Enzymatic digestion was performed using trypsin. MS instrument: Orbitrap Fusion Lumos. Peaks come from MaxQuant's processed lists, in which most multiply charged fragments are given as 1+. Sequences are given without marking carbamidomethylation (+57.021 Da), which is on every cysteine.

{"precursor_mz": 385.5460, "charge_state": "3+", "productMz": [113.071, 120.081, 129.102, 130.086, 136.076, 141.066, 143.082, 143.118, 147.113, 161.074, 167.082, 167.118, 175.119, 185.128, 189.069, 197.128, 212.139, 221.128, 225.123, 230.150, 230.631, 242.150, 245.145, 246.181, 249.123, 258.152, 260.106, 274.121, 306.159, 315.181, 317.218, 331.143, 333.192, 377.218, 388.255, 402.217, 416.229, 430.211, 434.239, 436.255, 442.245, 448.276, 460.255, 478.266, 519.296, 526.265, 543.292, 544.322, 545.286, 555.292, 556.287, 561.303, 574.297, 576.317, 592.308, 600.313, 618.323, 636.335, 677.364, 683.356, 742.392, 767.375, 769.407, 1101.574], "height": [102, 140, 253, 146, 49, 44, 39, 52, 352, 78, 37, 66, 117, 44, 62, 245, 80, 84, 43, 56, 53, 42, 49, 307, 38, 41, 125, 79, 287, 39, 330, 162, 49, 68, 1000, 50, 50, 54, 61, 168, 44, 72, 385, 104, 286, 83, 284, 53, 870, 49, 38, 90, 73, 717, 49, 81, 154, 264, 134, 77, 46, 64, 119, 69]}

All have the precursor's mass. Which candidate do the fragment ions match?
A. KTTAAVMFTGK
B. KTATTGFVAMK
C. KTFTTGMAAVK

KTFTTGMAAVK, choice C.

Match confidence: very high
Ion assignments:
  147.113 y(1)
  246.181 y(2)
  317.218 y(3)
  388.255 y(4)
  519.296 y(5)
  576.317 y(6)
  677.364 y(7)
  230.150 b(2)
  377.218 b(3)
  478.266 b(4)
  636.335 b(6)
  767.375 b(7)
  129.102 y(1)-H2O
  130.086 y(1)-NH3
  212.139 b(2)-H2O
  460.255 b(4)-H2O
  230.631 b(4)-H2O++
  561.303 b(5)-H2O
  618.323 b(6)-H2O
  143.082 AA internal
  161.074 GM-CO internal
  189.069 GM internal
  221.128 TF-CO internal
  242.150 AAV internal
  249.123 TF internal
  260.106 GMA internal
  274.121 MAA internal
  331.143 GMAA internal
  120.081 imm F